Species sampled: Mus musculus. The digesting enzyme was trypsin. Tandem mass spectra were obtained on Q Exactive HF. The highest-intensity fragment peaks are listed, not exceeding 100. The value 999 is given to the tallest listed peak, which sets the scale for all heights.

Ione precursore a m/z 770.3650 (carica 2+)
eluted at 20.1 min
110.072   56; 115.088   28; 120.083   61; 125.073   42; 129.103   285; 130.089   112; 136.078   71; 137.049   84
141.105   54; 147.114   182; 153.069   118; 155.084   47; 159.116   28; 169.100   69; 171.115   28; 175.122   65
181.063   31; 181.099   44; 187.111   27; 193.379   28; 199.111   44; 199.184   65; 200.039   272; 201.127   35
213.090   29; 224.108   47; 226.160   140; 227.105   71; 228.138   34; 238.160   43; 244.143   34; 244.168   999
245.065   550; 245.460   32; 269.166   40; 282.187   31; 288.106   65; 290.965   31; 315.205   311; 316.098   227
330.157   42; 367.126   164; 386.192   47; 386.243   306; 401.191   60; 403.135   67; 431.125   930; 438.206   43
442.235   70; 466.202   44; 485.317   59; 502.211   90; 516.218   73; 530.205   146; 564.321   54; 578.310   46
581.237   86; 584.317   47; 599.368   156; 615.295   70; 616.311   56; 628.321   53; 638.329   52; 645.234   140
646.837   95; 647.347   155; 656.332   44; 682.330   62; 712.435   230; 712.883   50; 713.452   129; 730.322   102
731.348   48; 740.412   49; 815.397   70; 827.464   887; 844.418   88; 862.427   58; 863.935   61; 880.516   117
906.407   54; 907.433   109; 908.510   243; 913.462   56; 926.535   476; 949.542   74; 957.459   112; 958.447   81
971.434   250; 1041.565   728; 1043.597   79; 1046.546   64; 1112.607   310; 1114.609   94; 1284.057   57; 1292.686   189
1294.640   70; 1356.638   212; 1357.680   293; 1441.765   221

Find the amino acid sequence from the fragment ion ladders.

Precursor m/z = 770.3650, charge = 2+, neutral mass = 1538.715 Da.

Reading the y ions from the C-terminus, with water plus a proton (19.018) as the start:
y1 147.114: +128.096 = K
y2 244.168: +97.054 = P
y3 315.205: +71.037 = A
y4 386.243: +71.038 = A
y5 485.317: +99.074 = V
y7 712.435: +227.118 = perhaps L/I + N, or Q + V (order unknown)
y8 827.464: +115.029 = D
y9 926.535: +99.071 = V
y10 1041.565: +115.030 = D
y11 1112.607: +71.042 = A
Gap between the last y ion and the whole peptide (MH+): 427.12 = a gap (residues unknown)

Combined: [427.12 Da]ADVD[227.118 Da]VAAPK. These steps give only the mass of each gap.

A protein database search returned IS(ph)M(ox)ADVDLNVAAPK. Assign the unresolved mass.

427.12 = IS(ph)M(ox) (calculated 427.118)
227.118 = LN (calculated 227.127)
The whole peptide comes to 1538.705 Da, against 1538.715 measured.

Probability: 99%
Peak annotations:
y1: 147.114
y2: 244.168
y3: 315.205
y4: 386.243
y5: 485.317
y7: 712.435
y8: 827.464
y9: 926.535
y10: 1041.565
y11: 1112.607
y1-H2O: 129.103
y1-NH3: 130.089
b3-H3PO4: 330.157
b4-H3PO4: 401.191
b5-H3PO4: 516.218
b6-H3PO4: 615.295
b7-H3PO4: 730.322
VDLN internal: 442.235